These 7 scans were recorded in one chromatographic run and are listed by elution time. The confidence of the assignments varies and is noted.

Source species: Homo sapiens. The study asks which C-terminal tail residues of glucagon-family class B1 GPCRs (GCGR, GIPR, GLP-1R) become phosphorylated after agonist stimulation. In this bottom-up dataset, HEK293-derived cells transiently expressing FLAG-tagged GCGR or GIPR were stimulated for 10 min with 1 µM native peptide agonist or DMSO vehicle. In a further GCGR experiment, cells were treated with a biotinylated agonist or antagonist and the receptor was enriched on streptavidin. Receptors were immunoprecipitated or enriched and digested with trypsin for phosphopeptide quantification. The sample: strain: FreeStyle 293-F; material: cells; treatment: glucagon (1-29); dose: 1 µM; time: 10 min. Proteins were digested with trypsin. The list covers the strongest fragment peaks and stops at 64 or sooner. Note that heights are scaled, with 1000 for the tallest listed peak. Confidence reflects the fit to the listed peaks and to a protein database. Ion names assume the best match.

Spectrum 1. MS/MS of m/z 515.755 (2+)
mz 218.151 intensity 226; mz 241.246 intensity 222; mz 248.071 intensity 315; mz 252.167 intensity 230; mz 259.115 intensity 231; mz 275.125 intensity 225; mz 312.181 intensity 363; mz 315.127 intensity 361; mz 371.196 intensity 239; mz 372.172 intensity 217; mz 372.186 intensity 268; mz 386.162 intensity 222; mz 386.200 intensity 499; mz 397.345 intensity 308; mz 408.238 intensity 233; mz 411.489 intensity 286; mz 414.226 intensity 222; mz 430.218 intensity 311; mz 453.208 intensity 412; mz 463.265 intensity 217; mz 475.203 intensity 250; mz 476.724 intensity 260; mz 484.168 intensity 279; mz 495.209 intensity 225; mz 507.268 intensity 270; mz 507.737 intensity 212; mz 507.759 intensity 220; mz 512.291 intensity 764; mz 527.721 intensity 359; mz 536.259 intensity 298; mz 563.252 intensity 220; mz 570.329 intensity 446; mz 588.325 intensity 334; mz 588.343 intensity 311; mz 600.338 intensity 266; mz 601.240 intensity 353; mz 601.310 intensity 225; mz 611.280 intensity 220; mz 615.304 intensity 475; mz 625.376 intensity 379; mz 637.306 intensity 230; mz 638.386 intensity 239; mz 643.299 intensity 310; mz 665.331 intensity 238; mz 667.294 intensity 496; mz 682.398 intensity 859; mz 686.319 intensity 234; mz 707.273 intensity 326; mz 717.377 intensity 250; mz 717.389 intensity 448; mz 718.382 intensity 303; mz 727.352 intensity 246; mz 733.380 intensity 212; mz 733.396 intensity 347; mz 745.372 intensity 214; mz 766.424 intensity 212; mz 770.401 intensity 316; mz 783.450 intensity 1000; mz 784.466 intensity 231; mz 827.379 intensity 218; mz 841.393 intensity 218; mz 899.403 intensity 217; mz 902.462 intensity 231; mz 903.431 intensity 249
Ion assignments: {"y_2": 312.181, "y_4": 512.291, "y_5": 625.376, "y_6": 682.398, "y_7": 783.450, "b_2": 248.071, "y_7-NH3": 766.424}
Proposed peptides:
1. SC(+57.02)TGLVTHR, very strong, 98%

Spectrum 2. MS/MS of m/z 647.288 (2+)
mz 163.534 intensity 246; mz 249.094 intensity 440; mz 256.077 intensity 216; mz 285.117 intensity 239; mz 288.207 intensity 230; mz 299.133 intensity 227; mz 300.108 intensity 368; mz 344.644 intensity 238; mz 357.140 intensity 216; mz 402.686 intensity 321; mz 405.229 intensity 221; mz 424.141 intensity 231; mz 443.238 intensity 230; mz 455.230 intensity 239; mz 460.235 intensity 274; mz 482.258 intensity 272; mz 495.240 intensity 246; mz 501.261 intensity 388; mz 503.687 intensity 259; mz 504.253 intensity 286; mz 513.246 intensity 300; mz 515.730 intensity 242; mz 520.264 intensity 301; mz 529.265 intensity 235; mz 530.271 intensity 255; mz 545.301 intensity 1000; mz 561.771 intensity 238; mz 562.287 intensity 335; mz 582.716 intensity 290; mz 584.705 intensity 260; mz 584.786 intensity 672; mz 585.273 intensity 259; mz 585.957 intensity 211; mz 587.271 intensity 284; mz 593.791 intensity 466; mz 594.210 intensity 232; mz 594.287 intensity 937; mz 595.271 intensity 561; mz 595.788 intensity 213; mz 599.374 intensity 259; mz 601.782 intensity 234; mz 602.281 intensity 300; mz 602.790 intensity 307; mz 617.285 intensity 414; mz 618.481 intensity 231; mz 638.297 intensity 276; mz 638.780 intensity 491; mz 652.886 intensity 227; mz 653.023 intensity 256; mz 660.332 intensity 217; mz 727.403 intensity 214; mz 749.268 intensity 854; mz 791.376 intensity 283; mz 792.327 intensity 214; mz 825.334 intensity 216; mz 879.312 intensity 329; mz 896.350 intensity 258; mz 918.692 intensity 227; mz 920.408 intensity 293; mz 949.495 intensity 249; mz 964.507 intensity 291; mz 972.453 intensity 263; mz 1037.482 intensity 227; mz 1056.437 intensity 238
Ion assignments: {"y_2": 288.207, "y_4": 545.301, "y_5": 660.332, "y_6": 791.376, "y_7": 920.408, "b_5": 749.268, "b_7++": 503.687, "b_2-NH3": 357.140, "precursor-NH3++": 638.780}
Proposed peptides:
1. (+57.02)-C(+57.02)REMDEQIR, weak, 55%

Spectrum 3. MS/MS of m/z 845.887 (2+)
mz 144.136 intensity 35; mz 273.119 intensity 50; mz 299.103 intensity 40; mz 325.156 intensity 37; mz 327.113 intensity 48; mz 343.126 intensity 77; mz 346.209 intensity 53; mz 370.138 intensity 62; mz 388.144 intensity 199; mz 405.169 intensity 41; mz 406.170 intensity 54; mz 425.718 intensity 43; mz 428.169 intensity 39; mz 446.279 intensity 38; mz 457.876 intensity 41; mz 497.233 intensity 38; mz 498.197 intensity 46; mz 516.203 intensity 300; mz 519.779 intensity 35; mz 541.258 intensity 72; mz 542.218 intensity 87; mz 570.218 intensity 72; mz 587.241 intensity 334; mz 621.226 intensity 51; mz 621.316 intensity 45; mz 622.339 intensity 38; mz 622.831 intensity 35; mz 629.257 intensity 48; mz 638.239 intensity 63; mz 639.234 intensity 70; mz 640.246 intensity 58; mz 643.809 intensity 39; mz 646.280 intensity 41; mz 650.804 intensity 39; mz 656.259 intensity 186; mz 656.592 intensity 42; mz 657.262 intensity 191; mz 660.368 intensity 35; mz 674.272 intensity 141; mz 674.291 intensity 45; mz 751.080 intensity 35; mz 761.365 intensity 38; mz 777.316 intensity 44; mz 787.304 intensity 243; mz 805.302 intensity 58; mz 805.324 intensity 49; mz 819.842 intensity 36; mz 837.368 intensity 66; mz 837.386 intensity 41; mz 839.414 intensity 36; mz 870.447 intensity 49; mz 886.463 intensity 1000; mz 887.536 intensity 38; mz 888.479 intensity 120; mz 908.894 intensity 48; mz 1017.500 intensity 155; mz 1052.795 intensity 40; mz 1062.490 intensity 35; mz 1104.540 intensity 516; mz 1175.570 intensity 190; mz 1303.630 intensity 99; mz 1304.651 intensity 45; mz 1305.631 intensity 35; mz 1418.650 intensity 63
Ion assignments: {"y_3": 346.209, "y_6": 660.368, "y_8": 886.463, "y_9": 1017.500, "y_10": 1104.540, "y_11": 1175.570, "y_12": 1303.630, "y_13": 1418.650, "b_2": 273.119, "b_3": 388.144, "b_4": 516.203, "b_5": 587.241, "b_6": 674.272, "b_7": 805.324, "y_12-NH3++": 643.809, "b_3-H2O": 370.138, "b_4-H2O": 498.197, "b_5-NH3": 570.218, "b_6-H2O": 656.259, "b_7-H2O": 787.304, "a_6": 646.280, "a_7": 777.316, "precursor-NH3++": 837.368, "internal PENTV": 541.258}
Proposed peptides:
1. (+57.02)-NTDQASMPENTVAQK, moderate, 70%

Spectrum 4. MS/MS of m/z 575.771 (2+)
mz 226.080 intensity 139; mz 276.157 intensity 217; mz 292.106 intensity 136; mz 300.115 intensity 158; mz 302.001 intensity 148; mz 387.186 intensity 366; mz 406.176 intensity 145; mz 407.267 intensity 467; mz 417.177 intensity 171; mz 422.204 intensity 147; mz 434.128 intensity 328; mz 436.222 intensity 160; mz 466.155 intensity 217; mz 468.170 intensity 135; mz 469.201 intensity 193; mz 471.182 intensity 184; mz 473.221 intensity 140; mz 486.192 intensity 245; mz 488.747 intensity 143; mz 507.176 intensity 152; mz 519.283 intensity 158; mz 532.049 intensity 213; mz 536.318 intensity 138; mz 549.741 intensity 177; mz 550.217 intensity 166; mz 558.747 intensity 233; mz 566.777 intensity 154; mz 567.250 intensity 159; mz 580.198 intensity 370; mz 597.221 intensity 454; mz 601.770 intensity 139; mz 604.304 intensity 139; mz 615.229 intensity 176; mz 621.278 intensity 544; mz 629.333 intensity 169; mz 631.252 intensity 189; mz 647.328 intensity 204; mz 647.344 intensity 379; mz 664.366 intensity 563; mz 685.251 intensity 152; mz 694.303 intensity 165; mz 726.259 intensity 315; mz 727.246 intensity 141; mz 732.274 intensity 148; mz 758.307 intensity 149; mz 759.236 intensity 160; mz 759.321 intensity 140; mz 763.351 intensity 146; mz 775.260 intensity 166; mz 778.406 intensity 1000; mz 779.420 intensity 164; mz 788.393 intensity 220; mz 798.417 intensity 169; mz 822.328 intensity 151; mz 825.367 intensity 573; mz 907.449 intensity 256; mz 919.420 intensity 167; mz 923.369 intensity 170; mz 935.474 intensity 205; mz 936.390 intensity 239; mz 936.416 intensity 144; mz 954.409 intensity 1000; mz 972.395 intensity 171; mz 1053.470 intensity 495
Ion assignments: {"y_3": 407.267, "y_4": 536.318, "y_5": 664.366, "y_6": 778.406, "y_7": 907.449, "b_5": 615.229, "y_4-NH3": 519.283, "y_5-NH3": 647.344, "b_2-H2O": 226.080, "b_5-H2O": 597.221, "b_6-H2O": 726.259, "b_6-NH3": 727.246, "precursor-H2O++": 566.777, "precursor-NH3++": 567.250, "internal NENQ": 486.192}
Proposed peptides:
1. ENENQEFLK, very strong, 99%

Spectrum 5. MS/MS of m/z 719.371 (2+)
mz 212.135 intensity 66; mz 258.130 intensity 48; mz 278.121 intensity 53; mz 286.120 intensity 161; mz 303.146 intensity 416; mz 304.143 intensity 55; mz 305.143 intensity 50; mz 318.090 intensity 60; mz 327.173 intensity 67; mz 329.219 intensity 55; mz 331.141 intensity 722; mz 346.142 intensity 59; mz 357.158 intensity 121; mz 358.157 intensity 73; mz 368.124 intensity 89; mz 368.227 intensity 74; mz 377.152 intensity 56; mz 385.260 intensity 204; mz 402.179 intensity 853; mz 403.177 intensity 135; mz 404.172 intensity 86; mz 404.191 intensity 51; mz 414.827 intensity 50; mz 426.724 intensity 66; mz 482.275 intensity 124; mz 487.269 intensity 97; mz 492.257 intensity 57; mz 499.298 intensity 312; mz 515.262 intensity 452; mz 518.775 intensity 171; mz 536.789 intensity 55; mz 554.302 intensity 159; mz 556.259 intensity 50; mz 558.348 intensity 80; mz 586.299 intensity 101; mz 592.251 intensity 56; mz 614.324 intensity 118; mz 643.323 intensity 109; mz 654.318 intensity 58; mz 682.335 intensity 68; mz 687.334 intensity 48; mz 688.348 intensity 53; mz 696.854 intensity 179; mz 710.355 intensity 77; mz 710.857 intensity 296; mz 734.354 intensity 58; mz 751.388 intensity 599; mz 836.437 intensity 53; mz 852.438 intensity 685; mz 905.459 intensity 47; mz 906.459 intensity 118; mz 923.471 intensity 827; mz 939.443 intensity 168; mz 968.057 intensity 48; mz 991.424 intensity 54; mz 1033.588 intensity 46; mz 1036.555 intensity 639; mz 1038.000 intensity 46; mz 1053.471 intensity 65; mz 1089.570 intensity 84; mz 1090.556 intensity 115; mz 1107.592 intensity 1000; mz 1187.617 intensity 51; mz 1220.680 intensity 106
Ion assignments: {"y_3": 385.260, "y_4": 499.298, "y_5": 614.324, "y_6": 751.388, "y_7": 852.438, "y_7++": 426.724, "y_8": 923.471, "y_9": 1036.555, "y_9++": 518.775, "y_10": 1107.592, "y_10++": 554.302, "y_11": 1220.680, "b_2": 331.141, "b_3": 402.179, "b_4": 515.262, "b_5": 586.299, "b_8": 939.443, "b_9": 1053.471, "y_3-NH3": 368.227, "y_4-NH3": 482.275, "y_6-NH3": 734.354, "y_8-H2O": 905.459, "y_8-NH3": 906.459, "y_10-H2O": 1089.570, "y_10-NH3": 1090.556, "a_2": 303.146, "a_4": 487.269, "precursor-H2O++": 710.355, "precursor-NH3++": 710.857}
Proposed peptides:
1. (+57.02)-C(+57.02)LALATHDNPLR, strong, 90%

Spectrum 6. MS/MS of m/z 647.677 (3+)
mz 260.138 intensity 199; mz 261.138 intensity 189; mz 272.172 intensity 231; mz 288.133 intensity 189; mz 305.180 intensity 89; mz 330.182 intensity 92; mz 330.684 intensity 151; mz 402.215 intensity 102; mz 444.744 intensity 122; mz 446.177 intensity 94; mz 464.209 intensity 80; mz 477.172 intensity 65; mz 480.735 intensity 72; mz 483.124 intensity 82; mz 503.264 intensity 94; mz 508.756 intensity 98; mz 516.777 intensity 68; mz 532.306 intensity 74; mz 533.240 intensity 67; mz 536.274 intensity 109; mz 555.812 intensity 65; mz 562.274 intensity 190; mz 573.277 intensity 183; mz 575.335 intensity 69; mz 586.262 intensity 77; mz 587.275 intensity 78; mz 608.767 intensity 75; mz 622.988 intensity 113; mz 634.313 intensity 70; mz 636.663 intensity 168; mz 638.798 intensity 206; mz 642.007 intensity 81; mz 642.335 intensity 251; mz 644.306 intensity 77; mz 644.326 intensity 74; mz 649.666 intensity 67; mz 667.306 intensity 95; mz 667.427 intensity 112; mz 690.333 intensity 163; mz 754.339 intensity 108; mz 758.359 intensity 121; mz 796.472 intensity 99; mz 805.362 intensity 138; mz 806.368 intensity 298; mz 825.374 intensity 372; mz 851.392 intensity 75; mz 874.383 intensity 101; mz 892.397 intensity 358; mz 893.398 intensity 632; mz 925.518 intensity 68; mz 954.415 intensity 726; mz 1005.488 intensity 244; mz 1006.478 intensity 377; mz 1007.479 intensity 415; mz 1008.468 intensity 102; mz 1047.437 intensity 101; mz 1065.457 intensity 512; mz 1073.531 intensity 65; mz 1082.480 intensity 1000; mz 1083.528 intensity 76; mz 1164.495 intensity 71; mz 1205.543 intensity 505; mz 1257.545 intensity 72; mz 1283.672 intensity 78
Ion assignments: no ion series assigned
Proposed peptides: no peptide assigned

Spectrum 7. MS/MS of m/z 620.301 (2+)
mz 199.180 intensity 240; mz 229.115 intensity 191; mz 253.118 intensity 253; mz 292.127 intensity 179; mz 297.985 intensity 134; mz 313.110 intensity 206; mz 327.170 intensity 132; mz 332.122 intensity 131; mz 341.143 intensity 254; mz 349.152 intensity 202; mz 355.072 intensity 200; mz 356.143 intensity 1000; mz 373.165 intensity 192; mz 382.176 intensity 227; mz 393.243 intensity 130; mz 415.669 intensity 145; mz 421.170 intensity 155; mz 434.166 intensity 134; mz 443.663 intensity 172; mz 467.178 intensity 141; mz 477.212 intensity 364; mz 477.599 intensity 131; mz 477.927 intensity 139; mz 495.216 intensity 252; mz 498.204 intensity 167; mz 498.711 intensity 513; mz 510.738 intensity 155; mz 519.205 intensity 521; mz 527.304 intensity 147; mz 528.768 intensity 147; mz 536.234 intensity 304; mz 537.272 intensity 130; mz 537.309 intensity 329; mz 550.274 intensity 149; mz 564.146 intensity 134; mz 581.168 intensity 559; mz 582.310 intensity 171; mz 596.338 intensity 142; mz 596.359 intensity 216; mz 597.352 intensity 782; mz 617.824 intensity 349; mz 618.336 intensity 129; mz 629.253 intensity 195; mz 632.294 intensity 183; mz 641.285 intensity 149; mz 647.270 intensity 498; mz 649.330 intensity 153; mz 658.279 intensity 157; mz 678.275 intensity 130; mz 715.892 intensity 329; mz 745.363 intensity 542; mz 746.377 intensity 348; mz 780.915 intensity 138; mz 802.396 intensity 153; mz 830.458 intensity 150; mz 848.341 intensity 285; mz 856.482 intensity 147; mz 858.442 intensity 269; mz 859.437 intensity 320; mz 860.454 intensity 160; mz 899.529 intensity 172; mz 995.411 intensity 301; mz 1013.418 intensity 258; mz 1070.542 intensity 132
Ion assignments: {"y_2": 253.118, "y_5": 495.216, "y_6": 658.279, "y_9": 1013.418, "b_5": 582.310, "b_6": 745.363, "y_3-H2O": 292.127, "y_4-H2O": 349.152, "y_5-H2O": 477.212, "y_9-H2O": 995.411, "a_2": 199.180}
Proposed peptides:
1. LLPEEYQGGSF, weak, 55%